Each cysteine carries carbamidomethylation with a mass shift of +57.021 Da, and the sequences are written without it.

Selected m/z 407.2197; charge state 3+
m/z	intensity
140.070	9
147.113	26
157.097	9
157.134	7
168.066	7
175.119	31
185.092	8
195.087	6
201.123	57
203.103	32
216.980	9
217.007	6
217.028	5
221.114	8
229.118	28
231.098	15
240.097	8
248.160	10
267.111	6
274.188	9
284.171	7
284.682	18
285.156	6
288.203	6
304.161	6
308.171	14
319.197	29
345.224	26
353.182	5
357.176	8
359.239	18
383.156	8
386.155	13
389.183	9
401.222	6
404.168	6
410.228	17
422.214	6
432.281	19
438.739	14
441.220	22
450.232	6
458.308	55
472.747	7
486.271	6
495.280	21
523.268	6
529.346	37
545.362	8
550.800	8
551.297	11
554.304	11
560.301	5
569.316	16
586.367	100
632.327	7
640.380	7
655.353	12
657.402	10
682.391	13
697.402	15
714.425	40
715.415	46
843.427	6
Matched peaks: 147.113 [y1 +K], 284.171 [y2 +H], 285.156 [y5++ +GEV], 682.391 [y6 +L], 410.228 [y7++ +H], 438.739 [y8++ +G], 495.280 [y9++ +L], 231.098 [b2 +TE], 551.297 [y5-H2O], 486.271 [y9-H2O++], 550.800 [y10-H2O++], 203.103 [a2]
Shortlist:
#1 TELGHLGEVHK [very strong]
Modifications: none
Formula: C53H86N16O17
Precursor error: +1.3 ppm
Intensity explained: 18%
Protein's organism: Bos taurus
Observed mass: 1218.637 Da
Stretches of unproven order: T1-E2, G7-V9
Likely interfering peptide: VGQAVALR [z=2] - 157.097 [b2], 175.119 [y1], 288.203 [y2], 359.239 [y3], 458.308 [y4], 529.346 [y5], 657.402 [y6], 714.425 [y7]

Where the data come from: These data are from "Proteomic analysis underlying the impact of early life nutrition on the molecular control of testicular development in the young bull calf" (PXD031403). Organism of origin: Bos taurus. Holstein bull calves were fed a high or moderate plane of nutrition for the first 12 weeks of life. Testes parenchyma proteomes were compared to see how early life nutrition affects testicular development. Sample conditions: material: testes parenchyma. The peptides come from proteins digested with trypsin. Spectra were recorded on Q Exactive using HCD fragmentation.